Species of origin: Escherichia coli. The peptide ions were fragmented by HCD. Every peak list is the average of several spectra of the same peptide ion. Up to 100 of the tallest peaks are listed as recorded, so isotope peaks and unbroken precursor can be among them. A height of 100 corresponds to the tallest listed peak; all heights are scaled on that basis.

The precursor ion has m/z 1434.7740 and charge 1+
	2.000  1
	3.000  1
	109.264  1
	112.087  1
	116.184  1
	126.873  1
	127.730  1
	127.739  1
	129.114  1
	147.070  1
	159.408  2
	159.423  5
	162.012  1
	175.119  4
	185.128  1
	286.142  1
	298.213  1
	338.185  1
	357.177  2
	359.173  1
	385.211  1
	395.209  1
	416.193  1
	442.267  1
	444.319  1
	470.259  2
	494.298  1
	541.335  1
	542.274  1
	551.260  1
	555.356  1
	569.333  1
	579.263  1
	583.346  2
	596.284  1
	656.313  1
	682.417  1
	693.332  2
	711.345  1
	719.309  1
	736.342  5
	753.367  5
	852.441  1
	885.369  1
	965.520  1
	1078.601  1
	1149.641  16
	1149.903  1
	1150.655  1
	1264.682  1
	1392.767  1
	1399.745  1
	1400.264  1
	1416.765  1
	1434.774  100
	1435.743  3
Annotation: 175.12 is y1 | 338.19 is y2 | 395.21 is y3 | 542.27 is y4 | 656.31 is y6 | 753.37 is y7 | 852.44 is y8 | 965.52 is y9 | 1078.60 is y10 | 1149.64 is y11 | 1264.68 is y12 | 286.14 is b3 | 357.18 is b4 | 470.26 is b5 | 583.35 is b6 | 682.42 is b7 | 736.34 is y7-NH3 | 442.27 is a5 | 555.36 is a6 | 1416.77 is p-H2O | 1434.77 is p | 185.13 is int. AI | 298.21 is int. AIL | 359.17 is int. PGGF | 416.19 is int. PGGFG | 579.26 is int. PGGFGY | 112.09 is imm. R-NH3 | 129.11 is imm. R | 1150.66 is y11 M+1
Proposed sequence: GLDAILVPGGFGYR
Conf.: 99%
Close rivals: none close
Elemental formula: C67H103N17O18
Source protein: CTP synthase (pyrG, P0A7E5)
Protein positions: 343-356